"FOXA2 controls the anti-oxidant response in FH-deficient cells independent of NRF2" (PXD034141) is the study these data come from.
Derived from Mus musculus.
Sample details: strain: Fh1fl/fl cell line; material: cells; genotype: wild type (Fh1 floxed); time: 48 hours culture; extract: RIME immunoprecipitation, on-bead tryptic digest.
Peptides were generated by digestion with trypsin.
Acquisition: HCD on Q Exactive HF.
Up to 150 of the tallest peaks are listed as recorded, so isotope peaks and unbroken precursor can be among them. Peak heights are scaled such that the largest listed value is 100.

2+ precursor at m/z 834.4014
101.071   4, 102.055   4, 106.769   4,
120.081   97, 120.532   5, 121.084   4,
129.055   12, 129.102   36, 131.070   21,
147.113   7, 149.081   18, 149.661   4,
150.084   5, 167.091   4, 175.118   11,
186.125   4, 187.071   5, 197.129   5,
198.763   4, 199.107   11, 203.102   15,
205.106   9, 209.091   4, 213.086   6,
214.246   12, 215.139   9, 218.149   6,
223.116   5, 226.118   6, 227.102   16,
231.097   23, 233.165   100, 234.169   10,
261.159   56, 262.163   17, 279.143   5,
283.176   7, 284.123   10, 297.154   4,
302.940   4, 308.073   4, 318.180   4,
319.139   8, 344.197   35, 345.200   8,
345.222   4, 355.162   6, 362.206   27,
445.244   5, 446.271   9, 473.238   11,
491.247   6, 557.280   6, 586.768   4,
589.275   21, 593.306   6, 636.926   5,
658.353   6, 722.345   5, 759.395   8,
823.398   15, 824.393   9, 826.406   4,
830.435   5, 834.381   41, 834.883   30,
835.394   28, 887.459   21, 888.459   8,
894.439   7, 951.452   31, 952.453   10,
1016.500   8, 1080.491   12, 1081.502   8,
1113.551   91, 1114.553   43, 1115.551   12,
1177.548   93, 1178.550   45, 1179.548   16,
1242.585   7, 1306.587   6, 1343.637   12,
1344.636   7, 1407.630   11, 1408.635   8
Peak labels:
175.118,y1 +R
446.271,y4 +GTL
593.306,y5 +M[+15.9949]
722.345,y6 +E
823.398,y7 +T
894.439,y8 +A
951.452,y9 +G
1080.491,y10 +E
1177.548,y11 +P
589.275,y11++
1306.587,y12 +E
1407.630,y13 +T
261.159,b2 +FI
362.206,b3 +T
491.247,b4 +E
658.353,y6-CH4SO
759.395,y7-CH4SO
830.435,y8-CH4SO
887.459,y9-CH4SO
1016.500,y10-CH4SO
1113.551,y11-CH4SO
557.280,y11-CH4SO++
1242.585,y12-CH4SO
1343.637,y13-CH4SO
344.197,b3-H2O
473.238,b4-H2O
233.165,a2
187.071,internal EG
197.129,internal IT-H2O
199.107,internal EP-CO
203.102,internal TE-CO
209.091,internal EP-H2O
213.086,internal TE-H2O
215.139,internal IT
227.102,internal EP
231.097,internal TE
284.123,internal PEG
355.162,internal PEGA
102.055,E immonium
120.081,F immonium
121.084,F immonium isotope
234.169,a2 isotope
262.163,b2 isotope
345.200,b3-H2O isotope
888.459,y9-CH4SO isotope
952.453,y9 isotope
1081.502,y10 isotope
1114.553,y11-CH4SO isotope
1115.551,y11-CH4SO 2nd isotope
1178.550,y11 isotope
1179.548,y11 2nd isotope
1344.636,y13-CH4SO isotope
1408.635,y13 isotope
ID: FITEPEGATEM[+15.9949]GTLR
Certainty: 99%
Modified residues: oxidation on M11 | Chemical formula: C71H114N18O26S | Calculated monoisotopic mass: 1666.7872 Da | Error: +0.6 ppm | Protein's organism: Mus musculus | Neutral mass: 1666.788 Da | Order not fixed by the main ion series: F1-I2, G12-L14